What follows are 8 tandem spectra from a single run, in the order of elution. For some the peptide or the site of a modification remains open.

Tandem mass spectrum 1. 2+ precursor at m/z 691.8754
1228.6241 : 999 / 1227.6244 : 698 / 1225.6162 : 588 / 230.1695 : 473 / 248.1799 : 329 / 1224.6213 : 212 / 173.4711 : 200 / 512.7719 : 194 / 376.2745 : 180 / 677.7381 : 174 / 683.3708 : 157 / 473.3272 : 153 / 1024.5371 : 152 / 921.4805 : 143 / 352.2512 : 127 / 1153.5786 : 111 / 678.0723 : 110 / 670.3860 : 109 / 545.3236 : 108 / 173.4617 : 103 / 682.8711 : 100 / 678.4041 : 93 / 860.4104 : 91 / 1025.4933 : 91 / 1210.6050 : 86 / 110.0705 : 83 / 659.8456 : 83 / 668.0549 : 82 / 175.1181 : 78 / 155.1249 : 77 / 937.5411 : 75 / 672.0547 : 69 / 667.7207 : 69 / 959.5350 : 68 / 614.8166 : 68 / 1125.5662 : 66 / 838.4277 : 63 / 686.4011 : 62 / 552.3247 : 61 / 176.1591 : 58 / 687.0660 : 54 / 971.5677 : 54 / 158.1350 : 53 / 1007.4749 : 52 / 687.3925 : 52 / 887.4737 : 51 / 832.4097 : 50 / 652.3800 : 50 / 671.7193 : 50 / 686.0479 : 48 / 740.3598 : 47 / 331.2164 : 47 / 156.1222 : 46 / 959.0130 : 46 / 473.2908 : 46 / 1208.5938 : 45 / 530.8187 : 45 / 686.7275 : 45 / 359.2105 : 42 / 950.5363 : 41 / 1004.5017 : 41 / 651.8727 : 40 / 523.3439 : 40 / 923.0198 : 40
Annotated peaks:
y1 +K[+229.1629]	376.27
y2 +F	523.34
y5 +VNE[+21.9819]	887.47
y6 +H	1024.54
y6++	512.77
b1 +[+229.1629]-E	359.21
b5	860.41
b6 +F	1007.47
a1	331.22
a5	832.41
precursor-H2O++	682.87
Imm-H	110.07
whole tag	230.17
precursor-H2O++ iso1	683.37
Top hit: [+229.1629]-EHVNEFK[+229.1629] with a sodium ion in place of a proton (+21.982 Da) (unlocalised) (0.35) or something else (0.65)

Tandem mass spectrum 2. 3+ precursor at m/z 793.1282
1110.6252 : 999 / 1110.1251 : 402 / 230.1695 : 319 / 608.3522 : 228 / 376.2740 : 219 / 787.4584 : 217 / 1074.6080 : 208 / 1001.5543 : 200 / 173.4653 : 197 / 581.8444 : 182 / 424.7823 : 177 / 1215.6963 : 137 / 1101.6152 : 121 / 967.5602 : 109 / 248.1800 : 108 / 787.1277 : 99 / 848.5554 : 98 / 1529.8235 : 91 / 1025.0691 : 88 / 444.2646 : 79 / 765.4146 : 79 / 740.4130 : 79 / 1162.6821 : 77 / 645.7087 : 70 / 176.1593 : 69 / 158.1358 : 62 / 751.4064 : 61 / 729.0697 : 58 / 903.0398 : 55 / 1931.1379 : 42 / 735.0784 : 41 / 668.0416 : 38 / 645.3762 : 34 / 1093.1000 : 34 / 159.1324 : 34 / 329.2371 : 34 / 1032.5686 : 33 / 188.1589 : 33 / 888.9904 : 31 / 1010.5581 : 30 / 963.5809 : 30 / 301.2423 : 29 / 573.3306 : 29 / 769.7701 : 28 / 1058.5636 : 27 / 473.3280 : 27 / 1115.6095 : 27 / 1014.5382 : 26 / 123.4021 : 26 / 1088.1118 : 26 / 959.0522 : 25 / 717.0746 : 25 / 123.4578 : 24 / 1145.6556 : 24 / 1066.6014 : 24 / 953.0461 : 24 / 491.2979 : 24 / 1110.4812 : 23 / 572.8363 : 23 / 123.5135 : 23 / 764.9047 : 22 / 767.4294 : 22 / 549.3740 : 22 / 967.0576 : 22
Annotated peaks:
y1 +K[+229.1629]	376.27
y2 +D	491.30
y3 +K[+229.1629]	848.56
y3++	424.78
y4 +D	963.58
y6 +QA	1162.68
y6++	581.84
y9++ +K[+229.1629]LD[+57.0215]	903.04
y10++ +E	967.56
y10+++	645.38
y11++ +D	1025.07
b1 +[+229.1629]-V	329.24
b2 +D	444.26
b6	1215.70
b6++	608.35
b9 +QAD	1529.82
b9++	765.41
b11++ +K[+229.1629]D	1001.55
y6-NH3	1145.66
y6-H2O++	572.84
y6-NH3++	573.33
y10-NH3++	959.05
a1	301.24
precursor-H2O+++	787.13
precursor-NH3+++	787.46
whole tag	230.17
y10+++ iso1	645.71
Top hit: [+229.1629]-VDEK[+229.1629]LD[+57.0215]QADK[+229.1629]DK[+229.1629] (0.60) or [+229.1629]-VDE[+57.0215]K[+229.1629]LDQADK[+229.1629]DK[+229.1629] (0.10) or something else (0.30)
Too few site-determining ions to place the modification firmly.

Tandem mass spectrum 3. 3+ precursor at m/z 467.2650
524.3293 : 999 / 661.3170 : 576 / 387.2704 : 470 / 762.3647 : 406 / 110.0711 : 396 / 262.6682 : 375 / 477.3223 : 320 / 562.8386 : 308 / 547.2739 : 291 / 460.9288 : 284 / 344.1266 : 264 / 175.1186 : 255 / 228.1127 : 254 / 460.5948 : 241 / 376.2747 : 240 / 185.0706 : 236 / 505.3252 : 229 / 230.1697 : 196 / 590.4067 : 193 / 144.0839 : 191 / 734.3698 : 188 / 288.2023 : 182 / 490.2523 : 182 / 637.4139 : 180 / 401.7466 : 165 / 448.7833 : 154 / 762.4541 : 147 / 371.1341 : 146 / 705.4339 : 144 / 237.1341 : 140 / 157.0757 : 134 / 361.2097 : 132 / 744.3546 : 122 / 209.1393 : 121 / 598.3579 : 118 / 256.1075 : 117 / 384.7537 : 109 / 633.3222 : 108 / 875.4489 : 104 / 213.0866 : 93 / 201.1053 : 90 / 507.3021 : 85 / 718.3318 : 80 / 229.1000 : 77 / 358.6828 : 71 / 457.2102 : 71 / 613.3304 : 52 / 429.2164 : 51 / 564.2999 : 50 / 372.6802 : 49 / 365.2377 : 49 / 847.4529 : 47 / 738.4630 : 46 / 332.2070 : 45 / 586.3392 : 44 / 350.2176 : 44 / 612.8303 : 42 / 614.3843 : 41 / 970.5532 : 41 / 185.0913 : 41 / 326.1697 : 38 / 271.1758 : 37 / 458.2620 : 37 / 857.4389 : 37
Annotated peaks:
y1 +R	175.12
y2 +L	288.20
y3 +V	387.27
y4 +H	524.33
y4++	262.67
y5 +L	637.41
y6 +T	738.46
b1 +[+229.1629]-M	361.21
b2 +E	490.25
b3 +G	547.27
b4 +N	661.32
b5 +T	762.36
b6 +L	875.45
b9++ +HVL	612.83
y2-NH3	271.18
y4-NH3	507.30
b5-H2O	744.35
b6-H2O	857.44
a4	633.32
a5	734.37
a6	847.45
precursor-H2O+++	460.93
HV-CO internal	209.14
HV internal	237.13
LHV internal	350.22
Imm-H	110.07
whole tag	230.17
b9++ iso1	613.33
Top hit: [+229.1629]-MEGNTLHVLR via the M+1 peak (0.90)
PTMs: a TMT 6/10/11-plex tag on the N-terminus | Formula: C57[13C]4H104N17[15N]O17S | Protein's organism: Chaetomium thermophilum

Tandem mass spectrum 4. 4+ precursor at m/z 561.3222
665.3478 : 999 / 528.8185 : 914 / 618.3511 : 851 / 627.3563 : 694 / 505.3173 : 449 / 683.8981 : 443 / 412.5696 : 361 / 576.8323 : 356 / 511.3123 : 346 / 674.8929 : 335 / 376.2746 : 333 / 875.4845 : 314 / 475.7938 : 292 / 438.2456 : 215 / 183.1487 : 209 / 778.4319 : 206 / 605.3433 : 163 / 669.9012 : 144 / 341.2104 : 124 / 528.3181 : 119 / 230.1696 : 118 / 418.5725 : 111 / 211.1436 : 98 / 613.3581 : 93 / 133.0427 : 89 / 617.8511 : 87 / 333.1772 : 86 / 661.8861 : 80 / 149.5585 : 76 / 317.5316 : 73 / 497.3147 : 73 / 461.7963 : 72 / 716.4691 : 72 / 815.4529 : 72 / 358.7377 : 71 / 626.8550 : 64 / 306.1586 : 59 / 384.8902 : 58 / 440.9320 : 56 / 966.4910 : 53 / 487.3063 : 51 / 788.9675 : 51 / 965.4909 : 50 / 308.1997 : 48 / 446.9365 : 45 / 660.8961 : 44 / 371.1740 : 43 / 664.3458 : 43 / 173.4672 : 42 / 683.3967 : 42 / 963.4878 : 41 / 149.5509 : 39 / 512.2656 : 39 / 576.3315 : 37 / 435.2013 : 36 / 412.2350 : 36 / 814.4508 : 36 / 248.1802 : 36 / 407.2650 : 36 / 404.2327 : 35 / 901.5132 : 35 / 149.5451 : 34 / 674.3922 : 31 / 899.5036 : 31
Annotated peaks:
y1 +K[+229.1629]	376.27
y2 +E	505.32
y3 +C[+57.0215]	665.35
y3++	333.18
y4 +L	778.43
y5 +P	875.48
y5++	438.25
b2 +[+229.1629]-K[+229.1629]E	716.47
b2++	358.74
b3++ +P	407.27
b4++ +H	475.79
b4+++	317.53
b5++ +A	511.31
b5+++	341.21
b6++ +M	576.83
b6+++	384.89
b7++ +T	627.36
b7+++	418.57
b8++ +I	683.90
b10++ +PL	788.97
y2-H2O	487.31
b7-H2O++	618.35
b8-H2O++	674.89
IP-CO internal	183.15
IP internal	211.14
PLC[+57.0215] internal	371.17
Imm-C(cam)	133.04
whole tag	230.17
Top hit: [+229.1629]-K[+229.1629]EPHAMTIPLC[+57.0215]EK[+229.1629] via the M+1 peak (0.99)
PTMs: a TMT 6/10/11-plex tag on the N-terminus, a TMT 6/10/11-plex tag on K1, carbamidomethylation on C11 and a TMT 6/10/11-plex tag on K13 | Formula: C91[13C]12H172N21[15N]3O26S2 | Protein's organism: Chaetomium thermophilum

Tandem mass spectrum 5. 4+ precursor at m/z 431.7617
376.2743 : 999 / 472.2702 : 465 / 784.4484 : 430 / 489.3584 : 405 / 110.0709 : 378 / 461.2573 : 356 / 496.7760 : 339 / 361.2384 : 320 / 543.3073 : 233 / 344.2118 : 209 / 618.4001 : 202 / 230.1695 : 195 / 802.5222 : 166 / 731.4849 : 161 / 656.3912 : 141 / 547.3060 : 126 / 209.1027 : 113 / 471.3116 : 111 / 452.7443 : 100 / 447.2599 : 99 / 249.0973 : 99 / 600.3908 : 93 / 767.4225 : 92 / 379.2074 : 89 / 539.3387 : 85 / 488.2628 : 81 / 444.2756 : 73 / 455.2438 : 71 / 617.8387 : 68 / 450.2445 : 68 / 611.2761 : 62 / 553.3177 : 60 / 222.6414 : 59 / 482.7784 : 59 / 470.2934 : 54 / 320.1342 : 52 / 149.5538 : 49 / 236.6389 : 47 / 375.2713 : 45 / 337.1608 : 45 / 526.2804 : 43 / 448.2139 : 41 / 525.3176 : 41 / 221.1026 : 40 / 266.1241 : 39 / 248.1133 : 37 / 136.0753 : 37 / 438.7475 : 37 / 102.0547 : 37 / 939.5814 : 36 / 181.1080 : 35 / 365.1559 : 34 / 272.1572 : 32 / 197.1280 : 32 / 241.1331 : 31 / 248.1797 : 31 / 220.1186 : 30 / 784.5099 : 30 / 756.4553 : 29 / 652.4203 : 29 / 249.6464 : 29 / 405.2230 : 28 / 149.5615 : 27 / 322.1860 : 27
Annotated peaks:
y1 +K[+229.1629]	376.27
y2 +L	489.36
y3 +E	618.40
y4 +I	731.48
y5 +A	802.52
y6 +H	939.58
y6++	470.29
b1 +[+229.1629]-N	344.21
b2 +Q	472.27
b3 +A	543.31
b4 +L	656.39
b5 +Q	784.45
b6++ +H	461.26
b7++ +A	496.78
b8++ +I	553.32
b9++ +E	617.84
y3-H2O	600.39
y5-H2O	784.51
y7-H2O++	525.32
b2-NH3	455.24
b3-NH3	526.28
b5-NH3	767.42
b6-NH3++	452.74
b7-NH3++	488.26
a2	444.28
a5	756.46
HA-CO internal	181.11
HA internal	209.10
QH internal	266.12
HAI internal	322.19
QHA internal	337.16
LQH internal	379.21
ALQH internal	450.24
Imm-E	102.05
Imm-H	110.07
whole tag	230.17
Top hit: [+229.1629]-NQALQHAIELK[+229.1629] via the M+1 peak (0.99)
PTMs: a TMT 6/10/11-plex tag on the N-terminus and a TMT 6/10/11-plex tag on K11 | Formula: C71[13C]8H133N19[15N]2O21 | Protein's organism: Chaetomium thermophilum

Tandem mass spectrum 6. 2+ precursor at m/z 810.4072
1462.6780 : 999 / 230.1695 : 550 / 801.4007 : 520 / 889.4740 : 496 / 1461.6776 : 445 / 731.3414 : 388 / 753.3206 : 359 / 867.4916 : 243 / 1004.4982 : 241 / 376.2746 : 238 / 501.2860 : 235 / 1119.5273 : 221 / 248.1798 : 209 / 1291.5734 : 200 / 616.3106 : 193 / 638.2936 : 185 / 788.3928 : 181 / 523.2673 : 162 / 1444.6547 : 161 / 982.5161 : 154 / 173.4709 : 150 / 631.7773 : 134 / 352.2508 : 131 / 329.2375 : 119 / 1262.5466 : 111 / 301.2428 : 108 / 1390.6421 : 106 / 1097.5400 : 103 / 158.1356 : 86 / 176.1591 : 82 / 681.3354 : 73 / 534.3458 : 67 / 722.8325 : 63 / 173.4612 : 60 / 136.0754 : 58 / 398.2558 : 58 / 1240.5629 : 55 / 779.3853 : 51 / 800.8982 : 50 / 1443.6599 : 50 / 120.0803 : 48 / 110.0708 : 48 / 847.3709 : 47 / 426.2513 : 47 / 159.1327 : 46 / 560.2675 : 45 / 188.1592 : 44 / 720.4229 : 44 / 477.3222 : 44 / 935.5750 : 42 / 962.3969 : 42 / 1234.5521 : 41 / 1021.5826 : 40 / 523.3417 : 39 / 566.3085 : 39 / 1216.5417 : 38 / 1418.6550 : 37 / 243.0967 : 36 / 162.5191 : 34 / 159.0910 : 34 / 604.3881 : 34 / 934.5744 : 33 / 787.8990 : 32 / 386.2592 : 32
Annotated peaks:
y1 +K[+229.1629]	376.27
y2 +T	477.32
y3 +G	534.35
y4 +W	720.42
y5 +F	867.49
y6 +D[+21.9819]	1004.50
y7 +D	1119.53
y7++	560.27
y8 +D	1234.55
y9 +G	1291.57
b1 +[+229.1629]-V	329.24
b2 +G	386.26
b3 +D	501.29
b4 +D	616.31
b5 +D[+21.9819]	753.32
y8-H2O	1216.54
a1	301.24
precursor-H2O++	801.40
Imm-F	120.08
Imm-W	159.09
whole tag	230.17
Top hit: [+229.1629]-VGDDDFWGTK[+229.1629] and a sodium ion in place of a proton (+21.982 Da), position not fixed by the fragments (0.90)
Protein's organism: Chaetomium thermophilum

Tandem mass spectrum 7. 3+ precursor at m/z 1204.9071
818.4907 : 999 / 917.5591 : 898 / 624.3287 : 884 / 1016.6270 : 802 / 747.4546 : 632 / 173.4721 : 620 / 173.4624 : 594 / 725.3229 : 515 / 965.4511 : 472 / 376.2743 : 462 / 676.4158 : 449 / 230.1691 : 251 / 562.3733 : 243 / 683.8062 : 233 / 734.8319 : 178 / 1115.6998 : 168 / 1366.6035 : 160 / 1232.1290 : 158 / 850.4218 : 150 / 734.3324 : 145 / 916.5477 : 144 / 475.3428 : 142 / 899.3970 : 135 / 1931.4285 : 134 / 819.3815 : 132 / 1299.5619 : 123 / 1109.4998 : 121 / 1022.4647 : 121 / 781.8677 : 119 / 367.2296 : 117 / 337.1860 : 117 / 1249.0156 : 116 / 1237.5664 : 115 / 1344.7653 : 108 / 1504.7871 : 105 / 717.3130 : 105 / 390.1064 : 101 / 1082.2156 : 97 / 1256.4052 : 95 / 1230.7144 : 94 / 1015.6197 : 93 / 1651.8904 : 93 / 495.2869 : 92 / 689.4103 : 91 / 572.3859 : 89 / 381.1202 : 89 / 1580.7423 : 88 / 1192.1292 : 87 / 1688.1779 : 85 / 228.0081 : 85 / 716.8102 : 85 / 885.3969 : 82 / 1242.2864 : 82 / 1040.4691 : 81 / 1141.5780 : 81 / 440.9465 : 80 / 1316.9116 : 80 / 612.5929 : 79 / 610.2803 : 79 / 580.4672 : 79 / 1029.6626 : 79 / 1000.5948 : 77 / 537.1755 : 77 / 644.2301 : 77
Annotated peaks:
y1 +K[+229.1629]	376.27
y2 +V	475.34
y3 +S	562.37
y4 +N	676.42
y5 +A	747.45
y6 +A	818.49
y7 +V	917.56
y8 +V	1016.63
y9 +V	1115.70
y10 +D	1230.71
y11 +N	1344.77
y12 +C[+57.0215]	1504.79
b1 +[+229.1629]-H	367.23
b3 +GA	495.29
b4 +E	624.33
b6 +PE	850.42
b7 +D	965.45
b8 +G	1022.46
b9 +S	1109.50
b10 +Q	1237.57
b11 +E	1366.60
b11++	683.81
b12++ +T	734.33
b13 +L	1580.74
b14++ +G	819.38
b15++ +C[+57.0215]	899.40
b20++	1249.02
b10-H2O++	610.28
b12-H2O++	725.32
b13-H2O++	781.87
GC[+57.0215]Y internal	381.12
C[+57.0215]ND internal	390.11
FC[+57.0215]ND internal	537.18
whole tag	230.17
b12++ iso1	734.83
Top hit: [+229.1629]-HGAEPEDGSQETLGC[+57.0215]YFC[+57.0215]NDVVVAANSVK[+229.1629] via the M+1 peak (0.99)
PTMs: a TMT 6/10/11-plex tag on the N-terminus, carbamidomethylation on C15, carbamidomethylation on C18 and a TMT 6/10/11-plex tag on K29 | Formula: C148[13C]8H241N39[15N]2O53S2 | Protein's organism: Chaetomium thermophilum

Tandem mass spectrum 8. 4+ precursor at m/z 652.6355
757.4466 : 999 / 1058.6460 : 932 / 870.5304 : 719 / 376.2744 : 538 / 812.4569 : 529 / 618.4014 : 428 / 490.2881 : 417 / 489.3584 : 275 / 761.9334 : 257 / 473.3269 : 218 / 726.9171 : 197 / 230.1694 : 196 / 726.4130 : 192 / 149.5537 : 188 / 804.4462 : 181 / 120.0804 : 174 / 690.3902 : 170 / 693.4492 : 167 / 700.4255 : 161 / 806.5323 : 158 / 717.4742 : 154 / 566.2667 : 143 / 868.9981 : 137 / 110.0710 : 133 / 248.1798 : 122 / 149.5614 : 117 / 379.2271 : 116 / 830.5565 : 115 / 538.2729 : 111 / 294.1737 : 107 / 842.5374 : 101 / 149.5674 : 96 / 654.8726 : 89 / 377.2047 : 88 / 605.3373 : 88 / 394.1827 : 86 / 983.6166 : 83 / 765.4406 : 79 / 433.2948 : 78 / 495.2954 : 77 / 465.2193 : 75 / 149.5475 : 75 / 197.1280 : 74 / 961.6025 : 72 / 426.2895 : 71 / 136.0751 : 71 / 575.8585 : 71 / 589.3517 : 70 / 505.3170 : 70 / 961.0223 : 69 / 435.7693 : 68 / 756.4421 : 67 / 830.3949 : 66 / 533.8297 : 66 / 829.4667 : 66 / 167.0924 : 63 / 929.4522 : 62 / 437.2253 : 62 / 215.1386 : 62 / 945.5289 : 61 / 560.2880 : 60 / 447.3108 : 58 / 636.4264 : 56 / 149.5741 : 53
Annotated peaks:
y1 +K[+229.1629]	376.27
y2 +L	489.36
y3 +E	618.40
y4 +V	717.47
y5 +L	830.56
y6 +M	961.60
y7 +P	1058.65
y11++	726.41
y12++ +A	761.93
y13++ +T	812.46
y14++ +L	869.00
b1 +[+229.1629]-M[+15.9949]	377.20
b2 +L	490.29
b4 +PL	700.43
b5 +G	757.45
b6 +L	870.53
b7 +L	983.62
b16++	945.53
y8-H2O++	589.35
b2-CH4SO	426.29
b4-CH4SO	636.43
b5-CH4SO	693.45
b6-CH4SO	806.53
a6	842.54
LT-H2O internal	197.13
LT internal	215.14
AQGH internal	394.18
Imm-H	110.07
whole tag	230.17
y11++ iso1	726.92
Top hit: [+229.1629]-M[+15.9949]LPLGLLTAAQGHPMLVELK[+229.1629] via the M+1 peak (0.99)
PTMs: a TMT 6/10/11-plex tag on the N-terminus, oxidation on M1 and a TMT 6/10/11-plex tag on K20 | Formula: C113[13C]8H206N26[15N]2O30S2 | Protein's organism: Chaetomium thermophilum

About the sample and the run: The sample was taken from Thermochaetoides thermophila. Conditions of this sample: strain: CGMCC 3.17990; material: mycelium; medium: CCM medium; time: 3 days growth; temperature: 30, 50 and 55 °C mixed in one TMT set; fraction: 10. Digestion of the proteins employed trypsin. Instrument: Q Exactive Plus, HCD.